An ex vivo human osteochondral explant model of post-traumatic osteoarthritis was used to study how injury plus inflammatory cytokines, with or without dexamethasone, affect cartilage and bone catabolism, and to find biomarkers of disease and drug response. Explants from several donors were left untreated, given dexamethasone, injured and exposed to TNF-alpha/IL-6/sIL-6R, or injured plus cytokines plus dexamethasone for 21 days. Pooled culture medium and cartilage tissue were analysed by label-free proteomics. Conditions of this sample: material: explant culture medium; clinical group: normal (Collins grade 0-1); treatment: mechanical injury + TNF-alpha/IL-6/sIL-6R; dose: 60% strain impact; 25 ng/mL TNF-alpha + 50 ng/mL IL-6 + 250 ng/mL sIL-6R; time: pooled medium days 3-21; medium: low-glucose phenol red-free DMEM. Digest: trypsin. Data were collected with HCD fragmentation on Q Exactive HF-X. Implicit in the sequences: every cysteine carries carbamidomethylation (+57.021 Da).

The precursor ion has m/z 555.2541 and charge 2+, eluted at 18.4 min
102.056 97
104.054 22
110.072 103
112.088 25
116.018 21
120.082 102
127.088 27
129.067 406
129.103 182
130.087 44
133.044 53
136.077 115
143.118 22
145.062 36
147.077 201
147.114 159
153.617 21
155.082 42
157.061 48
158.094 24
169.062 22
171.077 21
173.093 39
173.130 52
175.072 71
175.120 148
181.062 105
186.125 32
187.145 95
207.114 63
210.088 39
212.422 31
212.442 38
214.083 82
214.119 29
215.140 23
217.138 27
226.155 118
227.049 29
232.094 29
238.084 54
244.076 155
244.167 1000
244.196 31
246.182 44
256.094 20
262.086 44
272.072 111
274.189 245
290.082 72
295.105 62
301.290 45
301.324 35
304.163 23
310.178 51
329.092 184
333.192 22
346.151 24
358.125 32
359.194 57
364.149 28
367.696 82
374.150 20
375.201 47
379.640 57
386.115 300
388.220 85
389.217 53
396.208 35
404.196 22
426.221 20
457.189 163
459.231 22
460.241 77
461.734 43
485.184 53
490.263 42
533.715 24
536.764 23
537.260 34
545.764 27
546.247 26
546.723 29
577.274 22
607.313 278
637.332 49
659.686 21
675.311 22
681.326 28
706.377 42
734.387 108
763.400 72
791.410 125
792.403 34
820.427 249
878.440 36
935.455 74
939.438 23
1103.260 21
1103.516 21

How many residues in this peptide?
10 residues in total.

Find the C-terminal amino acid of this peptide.
Lysine, written K.

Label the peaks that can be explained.
147.114 y1, 244.167 y2, 359.194 y3, 460.241 y4, 607.313 y5, 304.163 y5 2+, 706.377 y6, 763.400 y7, 820.427 y8, 290.082 b2, 129.103 y1-H2O, 130.087 y1-NH3, 226.155 y2-H2O, 272.072 b2-H2O, 329.092 b3-H2O, 386.115 b4-H2O, 485.184 b5-H2O, 102.056 a1, 262.086 a2, 546.247 precursor-H2O 2+, 214.119 int. GGV, 374.150 int. CGGV, 120.082 imm(F), 133.044 imm(C(cam))

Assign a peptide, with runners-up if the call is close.
1. ECGGVFTDPK - near certain

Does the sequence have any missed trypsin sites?
It has none.

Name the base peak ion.
The m/z 244.167 peak is y2, meaning the last 2 residues (PK), charge 1+.

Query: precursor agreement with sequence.
Computed m/z 555.2502, giving +7.0 ppm error.

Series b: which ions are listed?
b2.